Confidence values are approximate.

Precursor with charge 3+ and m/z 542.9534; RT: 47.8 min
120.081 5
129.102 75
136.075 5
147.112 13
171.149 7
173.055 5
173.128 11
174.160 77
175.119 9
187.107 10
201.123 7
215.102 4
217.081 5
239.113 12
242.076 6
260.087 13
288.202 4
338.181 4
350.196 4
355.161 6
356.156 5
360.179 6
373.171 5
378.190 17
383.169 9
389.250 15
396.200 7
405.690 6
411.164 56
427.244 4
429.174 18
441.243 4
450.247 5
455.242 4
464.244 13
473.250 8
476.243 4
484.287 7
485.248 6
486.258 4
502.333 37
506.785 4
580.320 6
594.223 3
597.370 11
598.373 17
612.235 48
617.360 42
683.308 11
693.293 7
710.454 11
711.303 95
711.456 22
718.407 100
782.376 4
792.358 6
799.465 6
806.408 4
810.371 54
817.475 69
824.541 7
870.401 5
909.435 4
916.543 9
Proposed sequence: THGGSGDVVVTDITLR, confident
Formula: C68H115N21O25; Monoisotopic mass: 1625.8373 Da; Source protein: alpha-mannosidase (AMS1, Q5AF38); Protein positions: 1128-1143; Species: Candida albicans; Precursor neutral mass: 1625.838 Da; Order not shown by the fragments: T1-H2, G3-D7
Fragment ions: 173.055 internal GD, 173.128 internal VT-CO, 175.119 y1+, 187.107 internal DV-CO, 201.123 internal VT, 215.102 internal DV, 217.081 internal TD, 239.113 b2+, 242.076 internal SGD-H2O, 260.087 internal SGD, 288.202 y2+, 356.156 b8++, 389.250 y3+, 405.690 b9++, 502.333 y4+, 594.223 b7-H2O+, 612.235 b7+, 617.360 y5+, 683.308 a8+, 693.293 b8-H2O+, 711.303 b8+, 718.407 y6+, 782.376 a9+, 792.358 b9-H2O+, 799.465 y7-H2O+, 810.371 b9+, 817.475 y7+, 909.435 b10+, 916.543 y8+

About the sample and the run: Source species: Candida albicans. Protease: trypsin. Measurements were performed with Q Exactive HF as the instrument.